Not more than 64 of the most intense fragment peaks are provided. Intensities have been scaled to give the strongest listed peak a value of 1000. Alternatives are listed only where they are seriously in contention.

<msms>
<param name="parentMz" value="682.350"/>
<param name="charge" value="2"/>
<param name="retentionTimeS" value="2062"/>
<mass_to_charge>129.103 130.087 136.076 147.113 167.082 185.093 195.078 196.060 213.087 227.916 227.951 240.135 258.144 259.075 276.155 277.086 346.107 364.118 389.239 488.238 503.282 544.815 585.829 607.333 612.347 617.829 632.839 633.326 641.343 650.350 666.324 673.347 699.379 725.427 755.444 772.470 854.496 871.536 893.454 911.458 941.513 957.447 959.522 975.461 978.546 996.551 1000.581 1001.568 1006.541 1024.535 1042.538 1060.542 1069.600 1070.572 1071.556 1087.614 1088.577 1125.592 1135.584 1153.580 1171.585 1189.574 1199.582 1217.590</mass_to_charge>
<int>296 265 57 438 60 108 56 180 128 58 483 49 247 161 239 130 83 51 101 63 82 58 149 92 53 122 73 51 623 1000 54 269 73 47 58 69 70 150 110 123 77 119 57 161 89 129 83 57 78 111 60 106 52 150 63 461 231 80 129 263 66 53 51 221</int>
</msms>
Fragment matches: 147.113: y1 +K, 276.155: y2 +E, 389.239: y3 +L, 503.282: y4 +N, 772.470: y6 +RL, 871.536: y7 +V, 1000.581: y8 +E, 1087.614: y9 +S, 617.829: y10^2 +M[Oxidation], 277.086: b2 +EM[Oxidation], 364.118: b3 +S, 975.461: b8, 488.238: b8^2, 1217.590: b10 +LE, 129.103: y1-H2O, 130.087: y1-NH3, 258.144: y2-H2O, 755.444: y6-NH3, 1069.600: y9-H2O, 585.829: y10-CH4SO^2, 213.087: b2-CH4SO, 259.075: b2-H2O, 346.107: b3-H2O, 911.458: b8-CH4SO, 957.447: b8-H2O, 1153.580: b10-CH4SO, 1199.582: b10-H2O, 650.350: precursor-CH4SO^2, 673.347: precursor-H2O^2
Peptide: EM[Oxidation]SEVRLNLEK, 0.99
Formula: C56H98N16O21S
Calculated mass: 1362.6813 Da
Backbone bonds with an ion: 9 of 10
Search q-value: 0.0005
Species: Heterocephalus glaber
Measured neutral mass: 1362.685 Da
Order not shown by the fragments: R6-L7

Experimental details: The study covers Mus musculus and Heterocephalus glaber. Conditions of this sample: extract: in-gel tryptic digest. Protease for the digest: trypsin. Setup: Orbitrap Exploris 480, HCD.